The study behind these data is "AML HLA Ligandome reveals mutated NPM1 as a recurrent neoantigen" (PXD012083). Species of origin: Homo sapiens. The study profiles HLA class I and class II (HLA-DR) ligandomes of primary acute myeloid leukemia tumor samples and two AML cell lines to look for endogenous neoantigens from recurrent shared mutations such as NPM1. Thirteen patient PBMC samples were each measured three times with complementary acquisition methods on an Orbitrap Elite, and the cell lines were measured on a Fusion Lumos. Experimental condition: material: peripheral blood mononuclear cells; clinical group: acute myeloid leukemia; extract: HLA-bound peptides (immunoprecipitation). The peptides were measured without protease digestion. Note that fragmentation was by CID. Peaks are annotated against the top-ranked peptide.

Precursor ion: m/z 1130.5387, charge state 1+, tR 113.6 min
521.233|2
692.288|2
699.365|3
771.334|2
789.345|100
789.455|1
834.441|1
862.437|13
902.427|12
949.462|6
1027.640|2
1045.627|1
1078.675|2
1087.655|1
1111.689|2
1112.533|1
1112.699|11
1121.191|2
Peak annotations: y5 = 692.288, y6 = 789.345, y7 = 902.427, b6 = 699.365, b7 = 862.437, b8 = 949.462, y6-H2O = 771.334, a7 = 834.441, prec-H2O = 1112.533, internal PPYY = 521.233
Top hit: EVIPPYYSY - 0.99
Modified residues: none | Molecular formula: C56H75N9O16 | Monoisotopic mass: 1129.5332 Da | Matched intensity: 86% | Protein: Tyrosyl-DNA phosphodiesterase 2 (TDP2, O95551) | Taxon: Homo sapiens | Order not shown by the fragments: E1-V2, P5-Y6